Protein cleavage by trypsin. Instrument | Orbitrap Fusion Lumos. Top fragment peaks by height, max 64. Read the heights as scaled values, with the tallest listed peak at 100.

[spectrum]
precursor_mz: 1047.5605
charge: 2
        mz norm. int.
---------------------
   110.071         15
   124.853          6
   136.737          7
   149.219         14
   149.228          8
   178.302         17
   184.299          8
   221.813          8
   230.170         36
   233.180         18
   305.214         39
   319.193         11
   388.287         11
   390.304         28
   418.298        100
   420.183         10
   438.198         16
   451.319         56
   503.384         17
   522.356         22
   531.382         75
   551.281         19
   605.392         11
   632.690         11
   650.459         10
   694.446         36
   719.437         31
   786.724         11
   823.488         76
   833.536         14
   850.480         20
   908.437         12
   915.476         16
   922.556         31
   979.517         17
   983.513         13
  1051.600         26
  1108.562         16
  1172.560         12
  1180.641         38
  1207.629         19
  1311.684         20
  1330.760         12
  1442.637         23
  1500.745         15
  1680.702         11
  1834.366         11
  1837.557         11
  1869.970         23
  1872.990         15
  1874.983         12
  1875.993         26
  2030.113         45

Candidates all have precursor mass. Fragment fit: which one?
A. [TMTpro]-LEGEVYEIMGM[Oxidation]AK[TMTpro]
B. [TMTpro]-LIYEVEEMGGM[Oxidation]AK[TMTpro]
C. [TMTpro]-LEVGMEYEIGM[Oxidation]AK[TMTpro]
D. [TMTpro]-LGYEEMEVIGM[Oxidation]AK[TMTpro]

B. Match counts for b and y ions: 3 for A, 11 for B, 3 for C and 3 for D.

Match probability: 0.90
Next best: [TMTpro]-LIYEVEEM[Oxidation]GGMAK[TMTpro] (prob. 0.10)
Assigned peaks (top candidate): tag ion at 305.21 | a1 at 390.30 | b1 at 418.30 | y1 at 451.32 | a2 at 503.38 | y2 at 522.36 | b2 at 531.38 | y3-CH4SO at 605.39 | b3 at 694.45 | y5-CH4SO at 719.44 | b4 at 823.49 | y6-CH4SO at 850.48 | b5 at 922.56 | y7-CH4SO at 979.52 | b6 at 1051.60 | y8-CH4SO at 1108.56 | y8 at 1172.56 | b7 at 1180.64 | y9-CH4SO at 1207.63 | b8 at 1311.68